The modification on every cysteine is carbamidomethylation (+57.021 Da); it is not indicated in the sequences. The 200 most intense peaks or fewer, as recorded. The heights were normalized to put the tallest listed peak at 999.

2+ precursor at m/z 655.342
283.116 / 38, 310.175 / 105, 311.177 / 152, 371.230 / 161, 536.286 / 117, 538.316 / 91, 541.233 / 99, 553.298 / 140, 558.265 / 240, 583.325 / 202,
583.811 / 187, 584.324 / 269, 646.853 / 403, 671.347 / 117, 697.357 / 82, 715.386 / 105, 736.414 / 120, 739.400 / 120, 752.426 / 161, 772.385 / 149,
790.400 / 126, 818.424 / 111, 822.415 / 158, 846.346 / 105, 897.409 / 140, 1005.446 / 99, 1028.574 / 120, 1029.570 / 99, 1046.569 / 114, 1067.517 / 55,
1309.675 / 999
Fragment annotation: 310.18 (y2 +YK); 752.43 (y6); 1028.57 (y8 +YL); 583.33 (y9^2 +H); 558.27 (b5); 671.35 (b6 +I); 1309.68 (prec); 1029.57 (y8 13C)
Possible identities:
- GSHYLIETVYK [99%]
Chemical formula: C61H92N14O18
Monoisotopic mass: 1308.6714 Da
Share of listed intensity explained: 39%
Bonds covered: 5 of 10
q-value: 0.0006

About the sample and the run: The sample under study is from Flavobacterium johnsoniae. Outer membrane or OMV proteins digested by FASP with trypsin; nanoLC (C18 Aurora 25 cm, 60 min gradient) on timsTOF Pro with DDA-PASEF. The sample: medium: CYE medium. Cleaved with trypsin. The spectra were recorded on timsTOF Pro.